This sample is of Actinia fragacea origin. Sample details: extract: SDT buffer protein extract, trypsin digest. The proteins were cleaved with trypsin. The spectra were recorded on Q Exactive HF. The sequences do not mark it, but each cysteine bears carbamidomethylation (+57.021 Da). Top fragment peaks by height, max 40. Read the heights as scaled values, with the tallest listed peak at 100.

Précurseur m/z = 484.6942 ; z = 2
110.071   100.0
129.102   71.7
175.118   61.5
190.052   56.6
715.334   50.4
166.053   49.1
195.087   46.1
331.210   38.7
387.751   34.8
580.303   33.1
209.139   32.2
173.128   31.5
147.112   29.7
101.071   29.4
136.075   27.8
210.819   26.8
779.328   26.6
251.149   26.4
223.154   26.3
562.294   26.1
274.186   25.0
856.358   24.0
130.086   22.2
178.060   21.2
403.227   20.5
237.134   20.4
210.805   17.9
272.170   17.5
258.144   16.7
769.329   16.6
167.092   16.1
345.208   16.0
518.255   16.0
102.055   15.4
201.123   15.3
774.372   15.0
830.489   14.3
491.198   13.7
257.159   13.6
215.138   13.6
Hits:
1) [+42.0106]-M[+15.9949]NM[+15.9949]DEVR (99%)
Elemental formula: C36H61N11O16S2
Mass error: -0.1 ppm
Matched intensity: 24%
Bonds covered: 5 of 6
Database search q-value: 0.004
Protein: Calpain-B-like isoform X1 (LOC116292719, A0A6P8HTG6)
Location: 1-7
Neutral mass: 967.374 Da
Stretches of unproven order: N2-M3
Peak identities: {"102.06": "imm E", "175.12": "y1", "190.05": "b1", "257.16": "y2-NH3", "274.19": "y2", "403.23": "y3", "518.26": "y4", "715.33": "y6-CH4SO", "779.33": "y6"}